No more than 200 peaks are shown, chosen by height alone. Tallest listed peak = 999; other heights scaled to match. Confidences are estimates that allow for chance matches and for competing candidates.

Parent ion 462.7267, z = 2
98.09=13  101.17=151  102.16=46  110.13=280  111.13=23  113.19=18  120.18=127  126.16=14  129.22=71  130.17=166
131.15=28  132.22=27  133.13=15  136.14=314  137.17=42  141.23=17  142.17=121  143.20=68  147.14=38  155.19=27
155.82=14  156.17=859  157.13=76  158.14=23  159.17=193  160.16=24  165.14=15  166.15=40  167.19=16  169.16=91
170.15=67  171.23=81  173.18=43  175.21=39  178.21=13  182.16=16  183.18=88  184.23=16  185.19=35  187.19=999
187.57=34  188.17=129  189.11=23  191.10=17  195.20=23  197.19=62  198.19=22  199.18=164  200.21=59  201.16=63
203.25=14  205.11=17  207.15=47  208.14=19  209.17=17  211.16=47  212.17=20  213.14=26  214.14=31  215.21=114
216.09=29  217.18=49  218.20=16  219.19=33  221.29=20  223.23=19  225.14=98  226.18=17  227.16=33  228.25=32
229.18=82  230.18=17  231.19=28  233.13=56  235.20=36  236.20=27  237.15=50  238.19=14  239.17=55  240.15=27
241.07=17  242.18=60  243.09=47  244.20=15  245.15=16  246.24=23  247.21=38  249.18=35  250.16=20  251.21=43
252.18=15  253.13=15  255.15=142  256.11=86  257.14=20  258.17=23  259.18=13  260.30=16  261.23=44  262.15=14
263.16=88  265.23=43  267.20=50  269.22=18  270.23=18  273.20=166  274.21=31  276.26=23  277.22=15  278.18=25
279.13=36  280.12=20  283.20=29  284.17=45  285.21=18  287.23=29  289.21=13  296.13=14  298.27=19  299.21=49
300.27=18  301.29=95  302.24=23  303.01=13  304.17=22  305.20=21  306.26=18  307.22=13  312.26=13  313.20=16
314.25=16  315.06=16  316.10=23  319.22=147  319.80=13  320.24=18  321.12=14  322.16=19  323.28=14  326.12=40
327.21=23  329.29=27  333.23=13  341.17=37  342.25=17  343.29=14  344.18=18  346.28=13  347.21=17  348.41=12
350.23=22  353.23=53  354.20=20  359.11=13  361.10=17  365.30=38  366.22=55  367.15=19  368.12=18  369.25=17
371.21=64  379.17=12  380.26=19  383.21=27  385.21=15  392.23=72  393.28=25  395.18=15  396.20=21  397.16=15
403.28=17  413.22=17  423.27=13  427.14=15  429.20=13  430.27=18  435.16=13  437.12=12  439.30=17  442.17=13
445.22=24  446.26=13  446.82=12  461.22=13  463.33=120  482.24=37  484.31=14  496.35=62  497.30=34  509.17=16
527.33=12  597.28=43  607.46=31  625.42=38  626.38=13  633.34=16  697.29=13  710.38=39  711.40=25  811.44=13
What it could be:
#1 TILDYYH 95%
PTMs: none
Intensity explained: 31%
Backbone bonds with an ion: 5 of 6
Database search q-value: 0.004
From protein: Hexamerin 70b (Hex70b, Q6J4Q1)
Protein positions: 423-429
Taxon: Apis mellifera
Cleavage: one end was not made by the enzyme
Order not shown by the fragments: T1-I2
Matched peaks: imm(H) = 110.13, imm(Y) = 136.14, y1 = 156.17, a2 = 187.19, b2-H2O = 197.19, b2 = 215.21, y2-H2O = 301.29, y2 = 319.22, y3 = 482.24, y4 = 597.28, y5 = 710.38

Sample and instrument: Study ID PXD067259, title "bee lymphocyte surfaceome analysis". The sample originates from Apis mellifera. Experimental condition: material: hemocytes; extract: cell-surface tryptic shaving peptides. Proteolysis: trypsin. Data were collected with HCD fragmentation on Orbitrap Exploris 240. Fragment m/z values are accurate only to about 0.5.